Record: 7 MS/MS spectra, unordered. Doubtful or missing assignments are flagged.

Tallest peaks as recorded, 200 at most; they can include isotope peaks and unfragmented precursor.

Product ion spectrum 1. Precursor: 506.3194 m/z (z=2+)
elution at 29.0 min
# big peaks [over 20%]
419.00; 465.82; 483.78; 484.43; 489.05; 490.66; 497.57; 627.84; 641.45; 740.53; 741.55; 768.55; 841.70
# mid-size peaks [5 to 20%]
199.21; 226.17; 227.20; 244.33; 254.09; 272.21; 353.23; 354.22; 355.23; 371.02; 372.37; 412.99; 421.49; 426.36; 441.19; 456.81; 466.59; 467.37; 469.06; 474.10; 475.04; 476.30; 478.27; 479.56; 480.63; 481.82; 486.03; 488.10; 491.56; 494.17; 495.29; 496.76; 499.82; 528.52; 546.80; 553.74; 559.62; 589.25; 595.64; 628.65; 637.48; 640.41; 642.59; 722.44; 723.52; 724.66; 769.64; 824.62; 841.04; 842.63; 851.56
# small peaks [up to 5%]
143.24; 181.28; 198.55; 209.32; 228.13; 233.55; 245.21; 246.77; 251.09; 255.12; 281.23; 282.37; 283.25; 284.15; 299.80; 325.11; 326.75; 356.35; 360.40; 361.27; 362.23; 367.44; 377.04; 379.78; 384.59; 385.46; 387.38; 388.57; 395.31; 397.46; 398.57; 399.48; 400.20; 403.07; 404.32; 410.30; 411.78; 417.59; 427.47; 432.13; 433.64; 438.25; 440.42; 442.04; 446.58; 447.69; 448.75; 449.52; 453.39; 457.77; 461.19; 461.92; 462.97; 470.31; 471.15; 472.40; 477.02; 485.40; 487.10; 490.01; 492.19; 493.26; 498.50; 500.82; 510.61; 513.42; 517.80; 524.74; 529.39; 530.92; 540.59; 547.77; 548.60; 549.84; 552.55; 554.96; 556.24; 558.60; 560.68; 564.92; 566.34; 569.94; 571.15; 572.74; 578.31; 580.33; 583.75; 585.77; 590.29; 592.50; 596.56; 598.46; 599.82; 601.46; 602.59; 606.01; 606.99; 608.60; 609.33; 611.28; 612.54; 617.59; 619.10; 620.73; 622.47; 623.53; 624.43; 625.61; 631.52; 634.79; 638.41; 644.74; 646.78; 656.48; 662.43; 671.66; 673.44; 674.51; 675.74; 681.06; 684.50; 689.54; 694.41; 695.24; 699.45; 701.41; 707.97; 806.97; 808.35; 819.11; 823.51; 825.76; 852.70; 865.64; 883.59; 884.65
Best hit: [+57.0215]-VDKKIVPR (0.50); else VD[+57.0215]KKIVPR (0.15); else VDK[+57.0215]KIVPR (0.10)
Labelled peaks, taking the likeliest candidate:
m/z 740.53: y6
m/z 497.57: parent-H2O++
m/z 484.43: y4
m/z 641.45: b5
m/z 741.55: y6 13C
m/z 723.52: b6-NH3 or y6-NH3
m/z 254.09: b2-H2O
m/z 353.23: y3-H2O
m/z 371.02: y6++ or b6++
m/z 642.59: b5 13C
m/z 722.44: b6-H2O
m/z 272.21: b2 or y2
m/z 485.40: y4 13C
m/z 400.20: b3

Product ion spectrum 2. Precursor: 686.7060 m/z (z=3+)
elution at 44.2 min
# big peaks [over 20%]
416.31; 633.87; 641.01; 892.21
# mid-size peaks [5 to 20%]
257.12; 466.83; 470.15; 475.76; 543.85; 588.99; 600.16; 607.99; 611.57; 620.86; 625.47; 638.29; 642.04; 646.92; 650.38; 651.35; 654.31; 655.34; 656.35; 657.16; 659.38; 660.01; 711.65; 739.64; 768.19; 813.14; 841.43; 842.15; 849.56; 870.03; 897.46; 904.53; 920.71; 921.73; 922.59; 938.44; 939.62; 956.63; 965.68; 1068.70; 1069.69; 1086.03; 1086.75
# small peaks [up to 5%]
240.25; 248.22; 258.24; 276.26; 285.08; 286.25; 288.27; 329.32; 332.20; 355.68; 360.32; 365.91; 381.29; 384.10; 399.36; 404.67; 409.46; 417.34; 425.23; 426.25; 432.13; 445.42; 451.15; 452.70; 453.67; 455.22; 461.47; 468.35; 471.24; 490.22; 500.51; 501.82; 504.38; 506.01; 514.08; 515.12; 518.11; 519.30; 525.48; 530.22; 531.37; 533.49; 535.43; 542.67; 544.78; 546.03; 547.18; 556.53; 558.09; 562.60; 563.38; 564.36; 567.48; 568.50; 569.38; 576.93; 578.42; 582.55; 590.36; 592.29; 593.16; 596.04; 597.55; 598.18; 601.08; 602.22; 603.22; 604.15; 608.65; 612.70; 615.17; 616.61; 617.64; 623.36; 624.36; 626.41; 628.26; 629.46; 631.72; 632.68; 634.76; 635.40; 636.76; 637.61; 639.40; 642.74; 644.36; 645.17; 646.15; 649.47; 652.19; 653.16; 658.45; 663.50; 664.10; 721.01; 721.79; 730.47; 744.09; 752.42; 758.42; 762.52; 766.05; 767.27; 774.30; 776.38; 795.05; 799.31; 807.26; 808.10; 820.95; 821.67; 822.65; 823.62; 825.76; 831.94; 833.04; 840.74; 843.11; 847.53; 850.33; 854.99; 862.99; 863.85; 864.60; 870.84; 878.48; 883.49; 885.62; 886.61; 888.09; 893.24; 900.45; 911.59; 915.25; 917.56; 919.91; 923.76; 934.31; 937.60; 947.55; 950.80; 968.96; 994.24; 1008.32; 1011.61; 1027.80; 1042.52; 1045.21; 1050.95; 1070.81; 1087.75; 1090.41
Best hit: [+57.0215]-AFTGFIVEADTPGIHIGKK (0.70)
Labelled peaks:
m/z 892.21: y17++
m/z 416.31: b4-H2O
m/z 841.43: y16++
m/z 739.64: y14++
m/z 922.59: b8
m/z 475.76: y9++
m/z 965.68: y18++
m/z 956.63: b18++ or y18-H2O++
m/z 849.56: y8
m/z 417.34: b4-H2O 13C
m/z 923.76: b8 13C

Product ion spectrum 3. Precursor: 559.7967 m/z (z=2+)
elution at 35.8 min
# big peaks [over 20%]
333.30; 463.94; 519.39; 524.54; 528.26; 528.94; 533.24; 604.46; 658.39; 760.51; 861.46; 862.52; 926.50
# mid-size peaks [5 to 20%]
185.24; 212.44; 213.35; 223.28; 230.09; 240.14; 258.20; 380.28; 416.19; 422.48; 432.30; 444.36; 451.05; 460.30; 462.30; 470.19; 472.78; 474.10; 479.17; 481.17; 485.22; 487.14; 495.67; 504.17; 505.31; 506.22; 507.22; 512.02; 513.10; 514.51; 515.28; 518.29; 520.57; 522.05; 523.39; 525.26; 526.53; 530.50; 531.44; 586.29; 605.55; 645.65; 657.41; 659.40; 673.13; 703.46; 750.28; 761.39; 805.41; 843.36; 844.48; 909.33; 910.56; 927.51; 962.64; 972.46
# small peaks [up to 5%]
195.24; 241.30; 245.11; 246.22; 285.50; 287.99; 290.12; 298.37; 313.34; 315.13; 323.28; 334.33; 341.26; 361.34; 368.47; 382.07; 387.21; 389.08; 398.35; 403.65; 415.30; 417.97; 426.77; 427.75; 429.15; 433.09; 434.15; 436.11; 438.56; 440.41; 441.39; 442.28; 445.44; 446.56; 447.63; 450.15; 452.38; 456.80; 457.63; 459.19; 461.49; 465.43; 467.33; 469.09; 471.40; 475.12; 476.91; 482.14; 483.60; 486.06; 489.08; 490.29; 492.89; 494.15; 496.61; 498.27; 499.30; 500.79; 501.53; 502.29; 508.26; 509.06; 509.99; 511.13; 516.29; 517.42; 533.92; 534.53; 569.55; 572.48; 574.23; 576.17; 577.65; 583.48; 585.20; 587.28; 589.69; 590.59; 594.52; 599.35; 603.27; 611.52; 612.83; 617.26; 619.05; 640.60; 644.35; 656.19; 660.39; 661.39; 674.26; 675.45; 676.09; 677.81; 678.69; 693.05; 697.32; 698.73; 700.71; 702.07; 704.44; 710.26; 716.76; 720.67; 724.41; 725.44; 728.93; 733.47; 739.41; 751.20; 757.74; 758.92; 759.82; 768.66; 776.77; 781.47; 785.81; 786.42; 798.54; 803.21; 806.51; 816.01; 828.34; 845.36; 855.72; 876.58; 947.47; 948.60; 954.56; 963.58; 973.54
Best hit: [+57.0215]-VTTGVAAEWK (0.80)
Labelled peaks:
m/z 861.46: y8
m/z 533.24: y4
m/z 862.52: y8 13C
m/z 760.51: y7
m/z 333.30: y2
m/z 604.46: y5
m/z 258.20: b2
m/z 962.64: y9
m/z 515.28: b5 or y4-H2O
m/z 462.30: y3
m/z 703.46: y6
m/z 657.41: b7
m/z 761.39: y7 13C
m/z 605.55: y5 13C
m/z 786.42: b8
m/z 704.44: y6 13C
m/z 963.58: y9 13C

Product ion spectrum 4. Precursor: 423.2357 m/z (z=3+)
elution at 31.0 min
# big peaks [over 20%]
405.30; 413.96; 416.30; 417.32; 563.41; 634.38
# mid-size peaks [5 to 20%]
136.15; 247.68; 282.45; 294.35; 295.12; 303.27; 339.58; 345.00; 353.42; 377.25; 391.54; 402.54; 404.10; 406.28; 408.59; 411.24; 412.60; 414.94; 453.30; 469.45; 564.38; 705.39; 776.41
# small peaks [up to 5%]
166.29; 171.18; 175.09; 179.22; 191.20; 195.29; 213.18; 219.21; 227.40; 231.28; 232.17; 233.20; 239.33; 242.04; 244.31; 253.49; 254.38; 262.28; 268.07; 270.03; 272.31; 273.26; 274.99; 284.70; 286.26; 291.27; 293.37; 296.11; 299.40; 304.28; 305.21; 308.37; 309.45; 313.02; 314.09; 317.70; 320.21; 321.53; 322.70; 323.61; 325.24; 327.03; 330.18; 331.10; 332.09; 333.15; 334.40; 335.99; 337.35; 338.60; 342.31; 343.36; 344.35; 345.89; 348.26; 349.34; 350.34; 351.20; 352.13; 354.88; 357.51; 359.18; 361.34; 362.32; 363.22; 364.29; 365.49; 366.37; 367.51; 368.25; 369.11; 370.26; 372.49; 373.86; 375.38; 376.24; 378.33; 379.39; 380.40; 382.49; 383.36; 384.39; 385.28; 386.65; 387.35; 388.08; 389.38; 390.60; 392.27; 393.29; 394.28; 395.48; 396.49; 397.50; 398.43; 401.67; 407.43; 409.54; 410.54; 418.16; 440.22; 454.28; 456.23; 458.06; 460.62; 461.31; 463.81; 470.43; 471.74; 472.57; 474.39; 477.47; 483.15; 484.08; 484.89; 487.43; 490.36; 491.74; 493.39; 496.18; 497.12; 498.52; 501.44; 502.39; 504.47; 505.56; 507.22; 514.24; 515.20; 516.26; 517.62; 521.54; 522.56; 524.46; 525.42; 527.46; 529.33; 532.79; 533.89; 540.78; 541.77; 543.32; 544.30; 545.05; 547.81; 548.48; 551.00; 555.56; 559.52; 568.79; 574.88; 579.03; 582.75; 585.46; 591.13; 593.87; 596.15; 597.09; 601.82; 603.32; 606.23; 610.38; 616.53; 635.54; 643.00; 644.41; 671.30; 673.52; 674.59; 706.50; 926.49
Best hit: [+57.0215]-RKYEAFLQR (0.55); else RK[+57.0215]YEAFLQR (0.10)
Labelled peaks, taking the likeliest candidate:
m/z 416.30: y3
m/z 563.41: y4
m/z 634.38: y5 or b4
m/z 303.27: y2
m/z 353.42: b5++
m/z 564.38: y4 13C
m/z 136.15: imm Y
m/z 705.39: b5
m/z 342.31: b2
m/z 175.09: y1
m/z 706.50: b5 13C

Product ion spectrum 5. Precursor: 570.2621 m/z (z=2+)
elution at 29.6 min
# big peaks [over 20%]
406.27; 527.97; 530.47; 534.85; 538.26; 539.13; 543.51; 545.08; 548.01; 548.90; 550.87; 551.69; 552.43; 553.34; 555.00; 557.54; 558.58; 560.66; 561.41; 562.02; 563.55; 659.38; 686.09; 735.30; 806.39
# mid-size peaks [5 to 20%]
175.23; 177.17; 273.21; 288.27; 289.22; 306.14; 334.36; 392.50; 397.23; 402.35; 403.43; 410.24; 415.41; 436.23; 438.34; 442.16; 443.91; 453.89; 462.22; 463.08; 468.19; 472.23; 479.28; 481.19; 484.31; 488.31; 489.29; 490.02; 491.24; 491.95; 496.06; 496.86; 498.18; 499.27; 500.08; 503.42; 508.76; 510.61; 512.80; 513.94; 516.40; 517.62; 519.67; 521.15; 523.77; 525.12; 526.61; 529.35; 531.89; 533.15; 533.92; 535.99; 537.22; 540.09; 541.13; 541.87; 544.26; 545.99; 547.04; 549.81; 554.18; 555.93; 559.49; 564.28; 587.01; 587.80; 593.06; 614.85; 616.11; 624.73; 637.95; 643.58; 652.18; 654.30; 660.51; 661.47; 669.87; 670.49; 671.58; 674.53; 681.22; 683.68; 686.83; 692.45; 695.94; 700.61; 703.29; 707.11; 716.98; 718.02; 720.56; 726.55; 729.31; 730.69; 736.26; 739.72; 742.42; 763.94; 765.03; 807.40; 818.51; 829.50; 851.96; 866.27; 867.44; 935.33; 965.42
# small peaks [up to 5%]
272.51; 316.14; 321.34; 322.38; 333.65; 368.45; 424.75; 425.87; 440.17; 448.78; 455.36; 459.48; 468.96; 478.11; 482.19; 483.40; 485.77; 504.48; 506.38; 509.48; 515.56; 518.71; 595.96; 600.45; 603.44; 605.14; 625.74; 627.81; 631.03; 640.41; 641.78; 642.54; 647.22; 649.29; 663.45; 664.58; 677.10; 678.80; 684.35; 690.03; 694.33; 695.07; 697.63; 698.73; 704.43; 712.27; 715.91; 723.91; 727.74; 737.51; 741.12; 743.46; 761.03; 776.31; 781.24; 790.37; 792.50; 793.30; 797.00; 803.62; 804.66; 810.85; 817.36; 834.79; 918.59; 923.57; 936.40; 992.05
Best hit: [+57.0215]-FEM[+15.9949]EQNLR (0.70)
Labelled peaks:
m/z 806.39: y6
m/z 561.41: parent-H2O++
m/z 659.38: y5
m/z 530.47: y4
m/z 965.42: b7
m/z 481.19: b3
m/z 306.14: a2
m/z 334.36: b2
m/z 807.40: y6 13C
m/z 402.35: y3
m/z 463.08: b3-H2O
m/z 177.17: a1
m/z 660.51: y5 13C
m/z 288.27: y2
m/z 175.23: y1
m/z 482.19: b3 13C
m/z 316.14: b2-H2O

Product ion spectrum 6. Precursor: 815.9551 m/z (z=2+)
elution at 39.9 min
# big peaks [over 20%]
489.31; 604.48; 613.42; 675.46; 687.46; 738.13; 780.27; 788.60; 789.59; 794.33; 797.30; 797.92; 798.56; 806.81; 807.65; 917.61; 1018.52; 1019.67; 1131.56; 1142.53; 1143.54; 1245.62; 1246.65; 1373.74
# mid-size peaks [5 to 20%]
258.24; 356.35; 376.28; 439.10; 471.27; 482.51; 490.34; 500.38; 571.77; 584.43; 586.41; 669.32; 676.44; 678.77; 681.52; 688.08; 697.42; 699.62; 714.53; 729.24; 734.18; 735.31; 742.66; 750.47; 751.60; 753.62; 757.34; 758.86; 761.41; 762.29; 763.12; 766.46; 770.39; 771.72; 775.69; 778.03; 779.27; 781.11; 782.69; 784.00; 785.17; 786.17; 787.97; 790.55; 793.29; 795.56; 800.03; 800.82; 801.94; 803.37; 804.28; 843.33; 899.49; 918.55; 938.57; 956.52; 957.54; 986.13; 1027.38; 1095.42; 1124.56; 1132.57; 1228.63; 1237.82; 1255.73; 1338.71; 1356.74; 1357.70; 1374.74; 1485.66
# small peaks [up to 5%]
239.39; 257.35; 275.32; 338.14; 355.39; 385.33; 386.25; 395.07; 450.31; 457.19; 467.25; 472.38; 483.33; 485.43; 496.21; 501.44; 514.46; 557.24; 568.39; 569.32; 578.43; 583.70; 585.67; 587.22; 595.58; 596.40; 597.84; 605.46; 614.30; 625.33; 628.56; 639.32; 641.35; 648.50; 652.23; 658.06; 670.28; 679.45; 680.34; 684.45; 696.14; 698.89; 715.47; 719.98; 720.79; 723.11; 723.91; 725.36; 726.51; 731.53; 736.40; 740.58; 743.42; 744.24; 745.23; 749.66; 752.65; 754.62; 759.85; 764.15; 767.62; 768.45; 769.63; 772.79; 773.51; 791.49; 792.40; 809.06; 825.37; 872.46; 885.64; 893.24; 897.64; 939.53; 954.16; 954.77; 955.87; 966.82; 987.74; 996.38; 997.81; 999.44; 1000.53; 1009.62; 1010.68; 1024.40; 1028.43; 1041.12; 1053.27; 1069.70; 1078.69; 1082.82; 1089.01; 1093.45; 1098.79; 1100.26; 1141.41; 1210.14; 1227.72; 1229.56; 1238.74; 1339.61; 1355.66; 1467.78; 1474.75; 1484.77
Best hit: [+57.0215]-VTKNITEIADLTQK (0.70)
Labelled peaks:
m/z 1018.52: y9
m/z 1245.62: y11
m/z 806.81: parent-H2O++
m/z 1142.53: b10
m/z 489.31: y4
m/z 687.46: y12++
m/z 788.60: y7
m/z 675.46: y6
m/z 1246.65: y11 13C
m/z 1131.56: y10
m/z 1143.54: b10 13C
m/z 738.13: y13++
m/z 1019.67: y9 13C
m/z 1373.74: y12
m/z 604.48: y5
m/z 789.59: y7 13C
m/z 613.42: b5
m/z 917.61: y8
m/z 956.52: b8
m/z 770.39: y7-H2O
m/z 471.27: y4-H2O
m/z 1132.57: y10 13C
m/z 376.28: y3
m/z 500.38: b4
m/z 1356.74: b12
m/z 1374.74: y12 13C
m/z 918.55: y8 13C
m/z 843.33: b7
m/z 1228.63: y11-NH3
m/z 490.34: y4 13C
m/z 1255.73: b11
m/z 676.44: y6 13C
m/z 1357.70: b12 13C
m/z 1124.56: b10-H2O
m/z 899.49: y8-H2O
m/z 938.57: b8-H2O
m/z 714.53: b6
m/z 1338.71: b12-H2O
m/z 697.42: b6-NH3
m/z 957.54: b8 13C
m/z 1009.62: b9-H2O
m/z 1229.56: y11-NH3 13C
m/z 596.40: b5-NH3
m/z 614.30: b5 13C
m/z 605.46: y5 13C
m/z 501.44: b4 13C
m/z 1474.75: y13
m/z 1484.77: b13
m/z 275.32: y2
m/z 1467.78: b13-NH3

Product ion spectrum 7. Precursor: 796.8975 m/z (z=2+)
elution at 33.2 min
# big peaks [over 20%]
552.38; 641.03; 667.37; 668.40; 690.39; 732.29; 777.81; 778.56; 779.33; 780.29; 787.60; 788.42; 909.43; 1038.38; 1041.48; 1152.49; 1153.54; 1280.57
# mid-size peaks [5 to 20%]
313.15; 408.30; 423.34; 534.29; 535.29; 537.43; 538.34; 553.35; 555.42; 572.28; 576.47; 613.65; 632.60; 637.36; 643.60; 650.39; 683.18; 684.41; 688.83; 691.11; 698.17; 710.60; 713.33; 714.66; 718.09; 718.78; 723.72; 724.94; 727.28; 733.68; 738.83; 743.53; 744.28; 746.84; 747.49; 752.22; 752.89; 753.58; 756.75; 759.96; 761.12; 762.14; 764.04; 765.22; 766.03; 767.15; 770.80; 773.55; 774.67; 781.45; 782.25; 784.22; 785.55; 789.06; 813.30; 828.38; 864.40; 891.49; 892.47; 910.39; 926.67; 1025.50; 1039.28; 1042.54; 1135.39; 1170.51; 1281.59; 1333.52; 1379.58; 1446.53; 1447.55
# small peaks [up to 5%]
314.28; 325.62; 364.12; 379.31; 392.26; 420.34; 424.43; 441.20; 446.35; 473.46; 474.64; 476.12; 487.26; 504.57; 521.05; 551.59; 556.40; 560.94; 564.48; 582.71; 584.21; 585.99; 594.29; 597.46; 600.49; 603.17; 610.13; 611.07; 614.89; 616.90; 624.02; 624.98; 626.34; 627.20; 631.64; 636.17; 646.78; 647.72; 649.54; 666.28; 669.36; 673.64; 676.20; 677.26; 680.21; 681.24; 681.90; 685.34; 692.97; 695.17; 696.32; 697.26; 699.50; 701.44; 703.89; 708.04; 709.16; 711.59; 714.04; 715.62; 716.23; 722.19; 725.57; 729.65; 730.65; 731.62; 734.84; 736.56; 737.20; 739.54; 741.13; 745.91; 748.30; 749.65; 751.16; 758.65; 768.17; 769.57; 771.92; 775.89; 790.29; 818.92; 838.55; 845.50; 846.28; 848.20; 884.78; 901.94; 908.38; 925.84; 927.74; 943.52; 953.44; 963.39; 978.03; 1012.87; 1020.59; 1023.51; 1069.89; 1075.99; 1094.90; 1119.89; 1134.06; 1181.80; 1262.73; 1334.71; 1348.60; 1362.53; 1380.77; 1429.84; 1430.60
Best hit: VNVKNEEIDEM[+31.9898]IK (0.90)
Labelled peaks:
m/z 1152.49: y9
m/z 787.60: parent-H2O++
m/z 690.39: y11++
m/z 641.03: y10++
m/z 552.38: y4
m/z 1153.54: y9 13C
m/z 667.37: y5
m/z 1041.48: b9
m/z 909.43: y7
m/z 1280.57: y10
m/z 1038.38: y8
m/z 1042.54: b9 13C
m/z 534.29: y4-H2O
m/z 747.49: y12++
m/z 1135.39: y9-NH3
m/z 423.34: b4-H2O or y3
m/z 555.42: b5
m/z 1281.59: y10 13C
m/z 538.34: b5-NH3
m/z 1039.28: y8 13C
m/z 910.39: y7 13C
m/z 553.35: y4 13C
m/z 684.41: b6
m/z 1446.53: b12
m/z 1170.51: b10
m/z 891.49: y7-H2O
m/z 1447.55: b12 13C
m/z 1333.52: b11
m/z 313.15: b3
m/z 813.30: b7
m/z 1334.71: b11 13C
m/z 685.34: b6 13C
m/z 556.40: b5 13C
m/z 441.20: b4
m/z 1023.51: b9-H2O

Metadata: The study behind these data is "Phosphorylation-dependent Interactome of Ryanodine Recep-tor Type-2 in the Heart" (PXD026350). The sample was obtained from Mus musculus. Conditions of this sample: material: heart ventricle lysate; treatment: no antibody (beads only). Digested with trypsin. Note that the data were acquired on LTQ Orbitrap Discovery with CID fragmentation. Fragment masses are of low resolution, good to about 0.5 m/z.